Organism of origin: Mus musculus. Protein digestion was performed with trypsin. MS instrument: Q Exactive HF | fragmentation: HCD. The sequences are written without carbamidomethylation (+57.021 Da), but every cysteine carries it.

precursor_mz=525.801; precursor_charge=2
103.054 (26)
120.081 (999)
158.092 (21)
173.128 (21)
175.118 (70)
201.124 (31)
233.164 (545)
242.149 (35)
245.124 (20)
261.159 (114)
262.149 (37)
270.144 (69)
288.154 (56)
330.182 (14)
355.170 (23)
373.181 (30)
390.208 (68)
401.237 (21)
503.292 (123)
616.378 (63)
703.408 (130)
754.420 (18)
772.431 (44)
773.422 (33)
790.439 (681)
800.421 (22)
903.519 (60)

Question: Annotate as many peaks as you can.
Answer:
m/z 120.081: immonium F
m/z 790.439: y7
m/z 233.164: a2
m/z 703.408: y6
m/z 503.292: y4
m/z 261.159: b2
m/z 175.118: y1
m/z 270.144: int. LSS-H2O
m/z 390.208: y3
m/z 616.378: y5
m/z 903.519: y8
m/z 288.154: int. LSS
m/z 262.149: y2
m/z 242.149: int. LQ
m/z 201.124: int. LS
m/z 373.181: y3-NH3
m/z 401.237: int. LSSL
m/z 173.128: int. LS-CO
m/z 158.092: y1-NH3
m/z 245.124: y2-NH3
m/z 330.182: b3-H2O

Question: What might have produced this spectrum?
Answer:
- FLSSLLQSR | secure